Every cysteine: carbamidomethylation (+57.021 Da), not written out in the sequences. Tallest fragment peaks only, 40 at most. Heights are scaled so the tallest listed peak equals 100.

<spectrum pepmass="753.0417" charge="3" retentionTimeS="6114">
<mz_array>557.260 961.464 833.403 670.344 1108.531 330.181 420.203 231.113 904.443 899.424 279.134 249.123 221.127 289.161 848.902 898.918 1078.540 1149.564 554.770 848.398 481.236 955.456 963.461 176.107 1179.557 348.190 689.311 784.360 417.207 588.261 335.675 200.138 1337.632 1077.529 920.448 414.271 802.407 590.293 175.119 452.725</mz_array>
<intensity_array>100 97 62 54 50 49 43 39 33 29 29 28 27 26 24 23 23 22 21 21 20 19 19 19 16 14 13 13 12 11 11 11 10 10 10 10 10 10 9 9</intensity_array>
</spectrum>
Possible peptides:
1) FTVLTKDDSAAFGAYLHMGGR (high, 99%)
Modified residues: none; Precursor error: +1.6 ppm; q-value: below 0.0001; From protein: Elongation factor Ts (tsf, A0ABM5LWE4); Residues: 141-161; Precursor neutral mass: 2256.103 Da; Stretches of unproven order: F1-T2, K6-D8, S9-A10
Matched peaks:
| m/z | ion |
|---|---|
| 175.119 | y1+ |
| 221.127 | a2+ |
| 231.113 | b2-H2O+ |
| 249.123 | b2+ |
| 279.134 | y5++ |
| 289.161 | y3+ |
| 330.181 | b3-H2O+ |
| 335.675 | y6++ |
| 348.190 | b3+ |
| 417.207 | y7++ |
| 420.203 | y4+ |
| 452.725 | y8++ |
| 481.236 | y9++ |
| 554.770 | y10++ |
| 557.260 | y5+ |
| 590.293 | y11++ |
| 670.344 | y6+ |
| 833.403 | y7+ |
| 848.398 | y16++ |
| 848.902 | y16++ isotope |
| 898.918 | y17++ |
| 899.424 | y17++ isotope |
| 904.443 | y8+ |
| 955.456 | y18++ |
| 961.464 | y9+ |
| 1078.540 | b10+ |
| 1108.531 | y10+ |
| 1337.632 | y13+ |

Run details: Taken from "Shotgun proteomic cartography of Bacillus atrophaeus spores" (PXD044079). The specimen is from Bacillus atrophaeus ATCC 9372. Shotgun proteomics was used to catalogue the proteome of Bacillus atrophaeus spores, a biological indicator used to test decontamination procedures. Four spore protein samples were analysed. Sample details: strain: ATCC 9372; material: spores; extract: SDS-PAGE single band, trypsin digest. The proteins underwent trypsin digestion. Recorded on Q Exactive HF.